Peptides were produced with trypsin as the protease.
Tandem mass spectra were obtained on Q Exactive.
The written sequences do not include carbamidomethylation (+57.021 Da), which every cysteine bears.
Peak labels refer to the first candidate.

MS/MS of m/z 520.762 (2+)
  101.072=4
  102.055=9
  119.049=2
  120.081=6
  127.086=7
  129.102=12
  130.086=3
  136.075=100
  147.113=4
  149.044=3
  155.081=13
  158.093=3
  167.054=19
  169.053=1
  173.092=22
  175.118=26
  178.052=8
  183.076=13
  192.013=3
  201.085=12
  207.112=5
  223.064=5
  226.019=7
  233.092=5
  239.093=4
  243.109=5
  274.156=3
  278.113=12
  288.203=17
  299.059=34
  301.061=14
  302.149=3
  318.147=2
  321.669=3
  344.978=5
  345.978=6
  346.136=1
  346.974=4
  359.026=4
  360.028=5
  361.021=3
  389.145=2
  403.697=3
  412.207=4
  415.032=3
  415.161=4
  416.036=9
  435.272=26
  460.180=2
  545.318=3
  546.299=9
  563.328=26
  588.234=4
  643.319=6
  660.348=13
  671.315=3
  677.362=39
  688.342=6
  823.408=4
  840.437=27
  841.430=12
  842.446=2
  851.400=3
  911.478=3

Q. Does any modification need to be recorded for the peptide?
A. No modification to report.

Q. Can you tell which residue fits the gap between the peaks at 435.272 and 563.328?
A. The gap comes to 128.056. The residue that fits is glutamine (Q), residue mass 128.059.

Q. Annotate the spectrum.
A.
y1 +R	175.118
y2 +L	288.203
y3 +F	435.272
y4 +Q	563.328
y5 +N	677.362
y6 +Y	840.437
y7 +A	911.478
b2 +EA	201.085
y1-17	158.093
y4-18	545.318
y4-17	546.299
y5-17	660.348
y6-17	823.408
y6-17^2+	412.207
b2-18	183.076
b3-18	346.136
b4-18	460.180
b5-18	588.234
a1	102.055
a2	173.092
internal-NQ	243.109
internal-YN	278.113
imm Q	101.072
imm F	120.081
imm Y	136.075

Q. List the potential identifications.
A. EAYNQFLR, confident, 99%